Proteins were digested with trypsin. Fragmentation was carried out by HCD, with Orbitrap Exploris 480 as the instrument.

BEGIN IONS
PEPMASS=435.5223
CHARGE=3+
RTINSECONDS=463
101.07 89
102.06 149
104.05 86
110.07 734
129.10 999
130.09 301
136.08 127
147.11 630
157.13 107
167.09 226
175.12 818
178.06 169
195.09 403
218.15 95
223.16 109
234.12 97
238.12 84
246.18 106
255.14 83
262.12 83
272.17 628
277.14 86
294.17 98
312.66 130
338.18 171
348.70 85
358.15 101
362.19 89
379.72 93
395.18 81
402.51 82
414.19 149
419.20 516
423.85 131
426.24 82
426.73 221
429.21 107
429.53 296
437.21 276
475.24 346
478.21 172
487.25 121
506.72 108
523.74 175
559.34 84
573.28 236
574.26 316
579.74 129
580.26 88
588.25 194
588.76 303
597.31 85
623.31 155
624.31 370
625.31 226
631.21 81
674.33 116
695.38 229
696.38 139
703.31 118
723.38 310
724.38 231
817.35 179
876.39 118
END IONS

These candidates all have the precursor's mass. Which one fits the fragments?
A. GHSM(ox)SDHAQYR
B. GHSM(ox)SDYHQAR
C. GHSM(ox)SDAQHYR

C, namely GHSM(ox)SDAQHYR.

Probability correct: 0.99
Fragment annotation: 175.12 [y1], 110.07 [imm H], 195.09 [b2], 475.24 [y3], 167.09 [a2], 338.18 [y2], 414.19 [prec-CH4SO+++], 136.08 [imm Y], 876.39 [y7], 674.33 [y5], 101.07 [imm Q], 104.05 [imm M], 238.12 [y3++], 631.21 [b6], 395.18 [y6++]